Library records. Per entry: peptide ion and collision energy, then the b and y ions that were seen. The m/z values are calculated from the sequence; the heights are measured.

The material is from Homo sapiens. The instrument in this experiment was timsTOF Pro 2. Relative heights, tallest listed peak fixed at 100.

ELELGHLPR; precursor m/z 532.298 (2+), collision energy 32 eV
Peak: 579.336, Intensity: 100 y5; Peak: 385.256, Intensity: 83 y3;
Peak: 272.172, Intensity: 67 y2; Peak: 692.420, Intensity: 65 y6;
Peak: 372.177, Intensity: 53 b3; Peak: 522.315, Intensity: 44 y4;
Peak: 243.134, Intensity: 40 b2; Peak: 821.463, Intensity: 29 y7;
Peak: 679.341, Intensity: 27 b6

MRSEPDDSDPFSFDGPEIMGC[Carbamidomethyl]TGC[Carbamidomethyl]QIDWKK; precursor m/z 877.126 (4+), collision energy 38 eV
Peak: 517.198, Intensity: 100 b9^2+; Peak: 504.223, Intensity: 93 b4;
Peak: 1033.389, Intensity: 90 b9; Peak: 1237.053, Intensity: 86 y21^2+;
Peak: 676.808, Intensity: 71 y11^2+; Peak: 918.362, Intensity: 38 b8;
Peak: 940.429, Intensity: 36 y16^2+; Peak: 1071.476, Intensity: 36 y18^2+;
Peak: 1034.509, Intensity: 34 y8; Peak: 1626.638, Intensity: 19 b14;
Peak: 813.822, Intensity: 17 b14^2+; Peak: 997.942, Intensity: 17 y17^2+

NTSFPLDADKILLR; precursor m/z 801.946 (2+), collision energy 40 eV
Peak: 642.466, Intensity: 100 y5; Peak: 514.371, Intensity: 58 y4;
Peak: 1056.641, Intensity: 53 y9; Peak: 1153.694, Intensity: 49 y10;
Peak: 303.130, Intensity: 33 b3; Peak: 943.557, Intensity: 15 y8;
Peak: 828.530, Intensity: 14 y7; Peak: 1387.794, Intensity: 13 y12

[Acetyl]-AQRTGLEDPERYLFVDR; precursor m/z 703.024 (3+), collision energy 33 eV
Peak: 597.817, Intensity: 100 y9^2+; Peak: 913.437, Intensity: 55 b8;
Peak: 804.904, Intensity: 53 y13^2+; Peak: 655.330, Intensity: 51 y10^2+;
Peak: 933.479, Intensity: 49 y15^2+; Peak: 536.283, Intensity: 46 y4;
Peak: 484.769, Intensity: 43 y7^2+; Peak: 556.284, Intensity: 34 b5;
Peak: 798.410, Intensity: 30 b7; Peak: 648.321, Intensity: 23 b11^2+;
Peak: 855.428, Intensity: 16 y14^2+; Peak: 649.367, Intensity: 10 y5;
Peak: 669.368, Intensity: 9 b6; Peak: 966.976, Intensity: 9 b16^2+

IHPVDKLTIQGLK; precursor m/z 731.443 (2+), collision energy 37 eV
Peak: 1015.615, Intensity: 100 y9; Peak: 447.271, Intensity: 69 b4;
Peak: 1211.736, Intensity: 45 y11; Peak: 1017.609, Intensity: 42 b9;
Peak: 317.218, Intensity: 38 y3; Peak: 1114.683, Intensity: 20 y10;
Peak: 251.150, Intensity: 18 b2; Peak: 445.277, Intensity: 18 y4;
Peak: 659.409, Intensity: 18 y6

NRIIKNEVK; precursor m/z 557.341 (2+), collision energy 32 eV
Peak: 497.319, Intensity: 100 b4; Peak: 625.414, Intensity: 39 b5;
Peak: 489.267, Intensity: 31 y4; Peak: 967.568, Intensity: 31 b8;
Peak: 739.457, Intensity: 28 b6; Peak: 271.151, Intensity: 23 b2;
Peak: 384.235, Intensity: 22 b3; Peak: 246.181, Intensity: 18 y2;
Peak: 730.446, Intensity: 18 y6; Peak: 617.362, Intensity: 17 y5;
Peak: 843.530, Intensity: 16 y7; Peak: 868.500, Intensity: 9 b7